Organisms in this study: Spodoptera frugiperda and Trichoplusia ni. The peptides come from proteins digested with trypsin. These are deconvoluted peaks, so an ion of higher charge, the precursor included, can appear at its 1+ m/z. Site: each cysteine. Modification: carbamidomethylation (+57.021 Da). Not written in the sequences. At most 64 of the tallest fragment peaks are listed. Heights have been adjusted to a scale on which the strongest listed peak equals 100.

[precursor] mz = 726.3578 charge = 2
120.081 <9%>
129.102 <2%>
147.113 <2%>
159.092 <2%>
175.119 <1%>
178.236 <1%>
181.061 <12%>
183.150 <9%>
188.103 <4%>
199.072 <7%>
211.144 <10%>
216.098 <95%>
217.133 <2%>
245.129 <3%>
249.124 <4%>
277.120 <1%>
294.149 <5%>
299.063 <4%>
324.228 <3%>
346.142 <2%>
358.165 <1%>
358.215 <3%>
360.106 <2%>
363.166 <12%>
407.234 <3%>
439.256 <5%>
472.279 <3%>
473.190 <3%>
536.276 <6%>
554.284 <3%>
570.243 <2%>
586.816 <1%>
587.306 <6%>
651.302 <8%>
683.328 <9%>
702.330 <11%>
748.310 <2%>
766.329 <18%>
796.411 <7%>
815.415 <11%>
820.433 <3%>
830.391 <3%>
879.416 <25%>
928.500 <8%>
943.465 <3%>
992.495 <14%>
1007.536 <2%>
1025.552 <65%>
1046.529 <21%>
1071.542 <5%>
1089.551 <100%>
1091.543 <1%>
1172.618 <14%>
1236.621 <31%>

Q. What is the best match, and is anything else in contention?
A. SQFPLIDDELM[Oxidation]K
Reliability: secure, 99%
Other possibilities: none

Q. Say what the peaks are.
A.
y9: 1089.551
b2: 216.098
y9-CH4SO: 1025.552
y10: 1236.621
y7: 879.416
y6: 766.329
y10-CH4SO: 1172.618
y8: 992.495
b3: 363.166
y6-CH4SO: 702.330
y7-CH4SO: 815.415
internal PL: 211.144
internal PL-CO: 183.150
imm(F): 120.081
internal PLIDDE: 683.328
y5: 651.302
y8-CH4SO: 928.500
b2-NH3: 199.072
y4: 536.276
y5-CH4SO: 587.306
internal PLID: 439.256
y9-H2O: 1071.542
y2: 294.149
a2: 188.103
internal IDDE: 473.190
internal FP: 245.129
internal PLIDD: 554.284
internal FPL: 358.215
internal PLI: 324.228
y3: 407.234
y4-CH4SO: 472.279
y1: 147.113
internal FP-CO: 217.133
b3-NH3: 346.142
y1-H2O: 129.102
internal DDE: 360.106
y2-NH3: 277.120

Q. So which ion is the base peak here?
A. It is y9 at m/z 1089.551: the last 9 residues (PLIDDELMK), charge 1+.

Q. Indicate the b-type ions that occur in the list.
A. b2 and b3.

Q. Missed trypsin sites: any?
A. None present.